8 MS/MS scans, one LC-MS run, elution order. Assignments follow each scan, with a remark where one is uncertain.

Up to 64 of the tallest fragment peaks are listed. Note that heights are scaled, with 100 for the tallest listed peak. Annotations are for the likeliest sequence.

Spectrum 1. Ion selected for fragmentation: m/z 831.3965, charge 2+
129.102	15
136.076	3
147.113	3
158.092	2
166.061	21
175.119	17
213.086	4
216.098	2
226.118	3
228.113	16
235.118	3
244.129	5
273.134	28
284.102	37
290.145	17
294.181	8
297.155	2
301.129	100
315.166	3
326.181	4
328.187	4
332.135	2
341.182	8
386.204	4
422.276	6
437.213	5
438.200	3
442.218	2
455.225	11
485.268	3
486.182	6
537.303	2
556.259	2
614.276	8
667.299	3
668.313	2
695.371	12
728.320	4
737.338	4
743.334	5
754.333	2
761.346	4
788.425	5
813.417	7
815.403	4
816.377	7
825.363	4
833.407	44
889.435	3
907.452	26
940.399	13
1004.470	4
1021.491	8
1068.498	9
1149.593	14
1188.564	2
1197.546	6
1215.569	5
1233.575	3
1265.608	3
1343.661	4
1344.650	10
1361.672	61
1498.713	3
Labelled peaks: 147.113 y1, 294.181 y2, 422.276 y3, 537.303 y4, 695.371 y6, 907.452 y8, 1021.491 y9, 1149.593 y10, 1361.672 y12, 1498.713 y13, 301.129 b2, 129.102 y1-H2O, 889.435 y8-H2O, 1004.470 y9-NH3, 1343.661 y12-H2O, 1344.650 y12-NH3, 737.338 b6-H2O, 273.134 a2, 213.086 internal-PD, 235.118 internal-HP, 244.129 internal-DK, 315.166 internal-ADK, 341.182 internal-PDK, 455.225 internal-PDKN, 486.182 internal-PDSAD, 614.276 internal-PDSADK, 136.076 immonium Y
Best hit: YHPDKNPDSADKFK (prob. 99%)
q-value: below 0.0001 | Residues whose order the peaks leave open: P3-D4, P7-D8, S9-A10

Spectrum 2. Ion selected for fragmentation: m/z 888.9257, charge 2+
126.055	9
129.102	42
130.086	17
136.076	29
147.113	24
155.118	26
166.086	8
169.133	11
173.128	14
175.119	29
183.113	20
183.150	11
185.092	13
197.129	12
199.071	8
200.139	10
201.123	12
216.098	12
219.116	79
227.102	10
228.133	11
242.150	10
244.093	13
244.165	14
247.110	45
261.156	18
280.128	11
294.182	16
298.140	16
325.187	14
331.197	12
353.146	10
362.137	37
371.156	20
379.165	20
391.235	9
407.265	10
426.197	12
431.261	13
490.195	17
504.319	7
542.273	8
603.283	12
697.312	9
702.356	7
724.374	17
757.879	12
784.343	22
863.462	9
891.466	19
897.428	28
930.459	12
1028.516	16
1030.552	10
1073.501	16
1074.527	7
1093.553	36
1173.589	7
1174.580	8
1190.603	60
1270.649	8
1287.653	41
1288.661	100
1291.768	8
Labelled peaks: 147.113 y1, 261.156 y2, 697.312 y6, 784.343 y7, 897.428 y8, 1093.553 y10, 1190.603 y11, 1287.653 y12, 247.110 b2, 362.137 b3, 490.195 b4, 129.102 y1-H2O, 130.086 y1-NH3, 183.113 b2-CH4SO, 298.140 b3-CH4SO, 426.197 b4-CH4SO, 219.116 a2, 294.182 internal-PPV, 391.235 internal-PPPV, 407.265 internal-PPVI, 504.319 internal-PPPVI
Best hit: M(+15.99)VDQPPPVISSFSDNK (prob. 99%)
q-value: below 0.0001 | Residues whose order the peaks leave open: M1-V2, P7-V8, S11-D14

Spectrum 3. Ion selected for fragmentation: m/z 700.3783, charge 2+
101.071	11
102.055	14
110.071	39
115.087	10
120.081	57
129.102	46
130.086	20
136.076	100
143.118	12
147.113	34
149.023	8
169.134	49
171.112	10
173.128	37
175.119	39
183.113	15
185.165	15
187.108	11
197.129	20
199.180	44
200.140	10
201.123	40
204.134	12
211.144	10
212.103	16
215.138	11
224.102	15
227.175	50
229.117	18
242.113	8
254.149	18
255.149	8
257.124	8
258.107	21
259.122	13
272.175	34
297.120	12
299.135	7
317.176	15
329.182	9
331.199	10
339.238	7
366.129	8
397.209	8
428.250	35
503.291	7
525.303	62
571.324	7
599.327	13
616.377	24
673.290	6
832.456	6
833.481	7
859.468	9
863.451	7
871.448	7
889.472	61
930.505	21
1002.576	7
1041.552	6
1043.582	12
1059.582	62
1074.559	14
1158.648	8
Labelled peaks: 175.119 y1, 503.291 y5, 616.377 y6, 832.456 y8, 889.472 y9, 1059.582 y11, 1158.648 y12, 242.113 b3, 224.102 b3-H2O
Best hit: GSPVGIGTDIAGSIR (prob. 80%) / GSPVGIGTDLAGSIR (prob. 20%)
Mass alone cannot separate the I and L versions.

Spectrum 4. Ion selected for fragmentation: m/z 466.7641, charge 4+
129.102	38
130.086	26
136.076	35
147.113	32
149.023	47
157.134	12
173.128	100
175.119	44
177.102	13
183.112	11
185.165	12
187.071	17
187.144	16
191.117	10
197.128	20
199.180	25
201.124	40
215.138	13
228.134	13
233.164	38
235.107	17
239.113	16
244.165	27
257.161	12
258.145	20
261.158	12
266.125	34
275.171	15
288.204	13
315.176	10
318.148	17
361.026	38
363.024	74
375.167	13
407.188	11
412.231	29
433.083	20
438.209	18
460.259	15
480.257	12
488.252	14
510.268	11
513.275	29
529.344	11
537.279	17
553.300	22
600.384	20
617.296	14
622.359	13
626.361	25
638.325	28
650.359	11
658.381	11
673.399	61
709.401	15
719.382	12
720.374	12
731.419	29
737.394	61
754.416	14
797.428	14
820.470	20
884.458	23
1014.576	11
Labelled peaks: 147.113 y1, 275.171 y2, 412.231 y3, 513.275 y4, 626.361 y5, 754.416 y6, 1014.576 y8, 460.259 y11^3, 201.124 b2, 129.102 y1-H2O, 130.086 y1-NH3, 257.161 y2-H2O, 258.145 y2-NH3, 737.394 y6-NH3, 183.112 b2-H2O, 173.128 a2, 438.209 internal-TAHQ, 480.257 internal-QLTH
Best hit: ISLTAHQVFIQLTHQK (prob. 99%)
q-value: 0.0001 | Residues whose order the peaks leave open: I1-S2, L3-A5, H6-V8, F9-I10

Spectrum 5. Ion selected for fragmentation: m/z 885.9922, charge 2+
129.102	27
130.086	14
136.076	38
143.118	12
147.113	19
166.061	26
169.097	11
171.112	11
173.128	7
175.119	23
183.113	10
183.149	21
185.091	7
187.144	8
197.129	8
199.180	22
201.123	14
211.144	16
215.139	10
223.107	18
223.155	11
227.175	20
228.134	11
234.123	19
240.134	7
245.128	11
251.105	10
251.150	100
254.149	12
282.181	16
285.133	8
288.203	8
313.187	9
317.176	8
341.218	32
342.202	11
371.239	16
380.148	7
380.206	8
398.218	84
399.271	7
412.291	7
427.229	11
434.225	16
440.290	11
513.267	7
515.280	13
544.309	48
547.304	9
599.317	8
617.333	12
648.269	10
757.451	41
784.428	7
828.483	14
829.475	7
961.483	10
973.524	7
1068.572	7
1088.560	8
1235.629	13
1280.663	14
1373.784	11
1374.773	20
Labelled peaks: 147.113 y1, 434.225 y4, 547.304 y5, 757.451 y7, 828.483 y8, 1373.784 y13, 251.150 b2, 398.218 b3, 129.102 y1-H2O, 130.086 y1-NH3, 973.524 y9-H2O, 380.206 b3-H2O, 223.155 a2, 282.181 internal-PLA, 617.333 internal-PLATYA, 136.076 immonium Y
Best hit: IHFPLATYAPIISAEK (prob. 90%)
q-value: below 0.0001 | Residues whose order the peaks leave open: I1-H2, P4-Y8, P10-I11, S13-E15

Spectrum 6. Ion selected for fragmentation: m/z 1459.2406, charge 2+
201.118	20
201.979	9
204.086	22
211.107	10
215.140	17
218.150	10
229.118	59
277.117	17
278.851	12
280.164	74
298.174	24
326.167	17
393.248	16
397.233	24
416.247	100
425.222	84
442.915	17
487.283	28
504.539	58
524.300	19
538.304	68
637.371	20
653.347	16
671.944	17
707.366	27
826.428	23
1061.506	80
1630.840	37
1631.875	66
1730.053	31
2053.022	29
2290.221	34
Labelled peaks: 218.150 y2, 416.247 y4, 487.283 y5, 707.366 y7, 1630.840 y16, 229.118 b2, 653.347 b6, 211.107 b2-H2O, 201.118 a2, 280.164 internal-PVT-H2O, 298.174 internal-PVT, 326.167 internal-VEP, 425.222 internal-PPMV, 538.304 internal-PPMVI, 637.371 internal-PPMVIV
Best hit: EVVEPVTIMEC(+57.02)PPMVIVGMVGYAPTAK (prob. 90%)
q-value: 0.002 | Residues whose order the peaks leave open: E1-V2, V3-V6, T7-C11, P12-V20, G21-Y22, P24-T25, A26-K27

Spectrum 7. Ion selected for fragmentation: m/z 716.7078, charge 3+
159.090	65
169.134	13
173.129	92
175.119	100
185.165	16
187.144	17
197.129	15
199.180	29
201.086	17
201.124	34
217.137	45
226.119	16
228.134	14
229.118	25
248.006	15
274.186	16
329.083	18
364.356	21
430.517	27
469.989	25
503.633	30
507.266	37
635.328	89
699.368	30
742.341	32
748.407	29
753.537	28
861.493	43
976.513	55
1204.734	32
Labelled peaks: 175.119 y1, 507.266 y4, 635.328 y5, 748.407 y6, 861.493 y7, 976.513 y8, 201.124 b2, 742.341 b8-H2O, 173.129 a2, 201.086 internal-EA, 229.118 internal-ID, 159.090 immonium W
Best hit: SLQGSSEAWLIDLLQAFNR (prob. 90%)
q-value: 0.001 | Residues whose order the peaks leave open: S1-L2, Q3-I11, A16-N18

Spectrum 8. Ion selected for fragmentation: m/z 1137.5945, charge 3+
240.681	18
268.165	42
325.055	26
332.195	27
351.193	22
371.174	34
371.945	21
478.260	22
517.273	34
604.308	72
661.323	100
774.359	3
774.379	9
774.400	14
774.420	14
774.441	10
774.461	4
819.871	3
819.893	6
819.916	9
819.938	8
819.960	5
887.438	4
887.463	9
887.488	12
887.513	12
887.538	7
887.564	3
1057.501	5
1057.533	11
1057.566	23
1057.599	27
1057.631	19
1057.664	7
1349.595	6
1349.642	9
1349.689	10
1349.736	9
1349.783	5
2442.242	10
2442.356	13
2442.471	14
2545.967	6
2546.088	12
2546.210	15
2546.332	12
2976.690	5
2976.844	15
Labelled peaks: 332.195 y3, 517.273 y6, 604.308 y7, 661.323 y8, 774.420 y9, 887.488 y10, 1057.599 y12, 268.165 internal-PLG, 371.174 internal-C(+57.02)PL
Best hit: STVEFGQDNFLTC(+57.02)PLGILFTLGILLGSGGAQGK (prob. 60%)

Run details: Species: Schistosoma mansoni. Protease for the digest: trypsin.